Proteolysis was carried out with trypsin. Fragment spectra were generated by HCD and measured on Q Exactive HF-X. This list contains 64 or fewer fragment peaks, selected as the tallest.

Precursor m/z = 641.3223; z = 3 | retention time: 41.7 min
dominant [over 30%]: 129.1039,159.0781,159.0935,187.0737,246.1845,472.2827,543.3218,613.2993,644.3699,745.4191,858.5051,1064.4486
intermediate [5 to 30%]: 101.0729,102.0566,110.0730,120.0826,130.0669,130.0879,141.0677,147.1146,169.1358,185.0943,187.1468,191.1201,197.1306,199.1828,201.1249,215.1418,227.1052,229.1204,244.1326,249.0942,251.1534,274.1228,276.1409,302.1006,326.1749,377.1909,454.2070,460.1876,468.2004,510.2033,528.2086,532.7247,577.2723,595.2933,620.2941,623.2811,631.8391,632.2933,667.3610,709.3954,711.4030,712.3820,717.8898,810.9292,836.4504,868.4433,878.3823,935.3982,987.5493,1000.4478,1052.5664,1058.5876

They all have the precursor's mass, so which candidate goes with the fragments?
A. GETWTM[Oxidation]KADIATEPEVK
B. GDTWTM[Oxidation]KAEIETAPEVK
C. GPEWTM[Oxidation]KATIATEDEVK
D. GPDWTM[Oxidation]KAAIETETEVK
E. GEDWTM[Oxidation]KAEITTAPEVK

GEDWTM[Oxidation]KAEITTAPEVK, candidate E.

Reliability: 99%
Annotation: 745.4191: y7, 472.2827: y4, 644.3699: y6, 159.0781: a2, 187.0737: b2, 1064.4486: b9, 543.3218: y5, 129.1039: y1-H2O, 246.1845: y2, 159.0935: imm(W), 858.5051: y8, 147.1146: y1, 302.1006: b3, 717.8898: y13 2+, 102.0566: imm(E), 227.1052: int PE, 326.1749: int PEV, 987.5493: y9, 935.3982: b8, 1058.5876: y10, 868.4433: y15 2+, 215.1418: int IT, 130.0879: y1-NH3, 197.1306: int IT-H2O, 810.9292: y14 2+, 187.1468: int IT-CO, 276.1409: int M[Oxidation]K, 377.1909: int TM[Oxidation]K, 532.7247: b9 2+, 229.1204: int EV, 667.3610: y12 2+, 1000.4478: b9-CH4SO, 201.1249: int EV-CO, 249.0942: int TM[Oxidation]